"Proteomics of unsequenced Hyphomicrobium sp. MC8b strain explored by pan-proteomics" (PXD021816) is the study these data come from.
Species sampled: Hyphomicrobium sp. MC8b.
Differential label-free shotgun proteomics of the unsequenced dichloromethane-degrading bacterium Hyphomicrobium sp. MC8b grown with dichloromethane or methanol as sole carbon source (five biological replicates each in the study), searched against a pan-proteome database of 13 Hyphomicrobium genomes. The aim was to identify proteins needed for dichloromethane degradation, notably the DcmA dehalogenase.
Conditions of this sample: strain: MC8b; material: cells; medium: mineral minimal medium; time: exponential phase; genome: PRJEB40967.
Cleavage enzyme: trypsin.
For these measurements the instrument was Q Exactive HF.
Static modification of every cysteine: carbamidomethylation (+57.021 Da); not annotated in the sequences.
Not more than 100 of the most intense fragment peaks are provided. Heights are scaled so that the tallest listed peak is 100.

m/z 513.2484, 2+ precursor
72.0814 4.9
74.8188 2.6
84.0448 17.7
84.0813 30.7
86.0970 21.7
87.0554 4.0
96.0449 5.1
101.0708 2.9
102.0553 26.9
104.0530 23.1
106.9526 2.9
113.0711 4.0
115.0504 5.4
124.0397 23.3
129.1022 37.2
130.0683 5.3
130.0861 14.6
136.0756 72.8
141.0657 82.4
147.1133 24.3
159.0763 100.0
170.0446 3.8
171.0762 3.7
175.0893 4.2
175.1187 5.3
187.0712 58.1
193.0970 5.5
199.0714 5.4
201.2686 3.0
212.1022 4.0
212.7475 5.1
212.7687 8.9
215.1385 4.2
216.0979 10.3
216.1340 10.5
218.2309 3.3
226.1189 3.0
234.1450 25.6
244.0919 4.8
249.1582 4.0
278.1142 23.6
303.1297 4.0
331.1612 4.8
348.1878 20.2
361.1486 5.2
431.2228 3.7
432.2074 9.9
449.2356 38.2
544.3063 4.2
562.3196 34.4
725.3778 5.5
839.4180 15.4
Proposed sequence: GEGGYLTNSK - firm, 99%
PTMs: none | Elemental formula: C43H68N12O17 | Error: -0.3 ppm | Matched intensity: 74% | Backbone bonds with an ion: 8 of 9 | Neutral mass: 1024.482 Da | Residues whose order the peaks leave open: G1-E2
Peak identities:
m/z 159.0763: a2
m/z 136.0756: imm. Y
m/z 187.0712: b2
m/z 449.2356: y4
m/z 129.1022: y1-H2O
m/z 562.3196: y5
m/z 84.0813: imm. K-NH3
m/z 102.0553: imm. E
m/z 234.1450: y2
m/z 147.1133: y1
m/z 278.1142: internal GGY
m/z 86.0970: imm. L/I
m/z 348.1878: y3
m/z 84.0448: imm. E-H2O
m/z 839.4180: y8
m/z 130.0861: y1-NH3
m/z 216.1340: y2-H2O
m/z 216.0979: a3
m/z 432.2074: y4-NH3
m/z 725.3778: y6
m/z 115.0504: internal GG
m/z 331.1612: y3-NH3
m/z 244.0919: b3
m/z 544.3063: y5-H2O
m/z 215.1385: internal LT
m/z 87.0554: imm. N
m/z 303.1297: internal TNS
m/z 431.2228: y4-H2O